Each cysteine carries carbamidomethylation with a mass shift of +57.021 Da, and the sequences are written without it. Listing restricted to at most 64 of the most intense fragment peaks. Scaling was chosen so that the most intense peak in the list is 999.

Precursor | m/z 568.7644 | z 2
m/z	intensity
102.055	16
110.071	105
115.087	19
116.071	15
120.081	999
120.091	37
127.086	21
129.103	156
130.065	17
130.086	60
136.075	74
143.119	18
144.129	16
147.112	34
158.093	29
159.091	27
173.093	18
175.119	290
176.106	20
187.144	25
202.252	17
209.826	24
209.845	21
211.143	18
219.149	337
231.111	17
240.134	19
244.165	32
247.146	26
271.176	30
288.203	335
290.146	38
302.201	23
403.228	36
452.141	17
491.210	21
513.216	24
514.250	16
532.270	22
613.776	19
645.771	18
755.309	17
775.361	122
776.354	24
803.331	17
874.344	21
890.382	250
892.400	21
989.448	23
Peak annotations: 102.055: Imm-E, 120.081: Imm-F, 158.093: y1-NH3, 175.119: y1, 219.149: a2, 247.146: b2, 271.176: y2-NH3, 288.203: y2, 403.228: y3, 532.270: y4, 775.361: y6, 890.382: y7, 989.448: y8
ID: FVDNEEDLR
Certainty: confident
Theoretical neutral mass: 1135.5146 Da; Mass error: -0.3 ppm; Backbone bonds with an ion: 7 of 8; Protein match: Acetyl-coa carboxylase (ACC1, B7G7S4); Observed mass: 1135.514 Da; Stretches of unproven order: N4-E5

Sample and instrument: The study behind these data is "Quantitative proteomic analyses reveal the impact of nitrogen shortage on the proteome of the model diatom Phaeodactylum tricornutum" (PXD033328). The sample was prepared from Phaeodactylum tricornutum. Sample conditions: strain: Pt1 CCMP2561; material: cells; time: 7 days. Proteins were cut into peptides with trypsin. Acquisition: HCD on Q Exactive HF.